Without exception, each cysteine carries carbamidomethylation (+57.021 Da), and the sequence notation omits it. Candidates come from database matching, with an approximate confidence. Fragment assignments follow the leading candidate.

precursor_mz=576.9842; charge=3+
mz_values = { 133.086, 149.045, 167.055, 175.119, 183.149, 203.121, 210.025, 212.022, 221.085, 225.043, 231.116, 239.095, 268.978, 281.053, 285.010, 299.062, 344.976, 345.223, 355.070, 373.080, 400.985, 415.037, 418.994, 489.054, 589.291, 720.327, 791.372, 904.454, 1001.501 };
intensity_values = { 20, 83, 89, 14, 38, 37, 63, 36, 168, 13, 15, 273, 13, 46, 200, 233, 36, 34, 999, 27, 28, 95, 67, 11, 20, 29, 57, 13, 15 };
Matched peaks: 175.119 = y1 +R, 345.223 = y3 +GL, 589.291 = y5 +ED, 720.327 = y6 +M, 791.372 = y7 +A, 904.454 = y8 +I, 1001.501 = y9 +P, 231.116 = b2 +MV, 203.121 = a2
Sequence: MVVTLIAPIAMEDGLR, probability 0.90
Molecular formula: C76H133N19O22S2; Calculated monoisotopic mass: 1727.9314 Da; Error: -0.4 ppm; Cleavages seen: 8 of 15; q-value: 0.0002; Residues whose order the peaks leave open: M1-V2, V3-A7, E12-D13, G14-L15

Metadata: Digestion enzyme: trypsin. The instrument in this experiment was Orbitrap Fusion. Where isotope peaks gave a fragment's charge, it was converted to its singly charged m/z.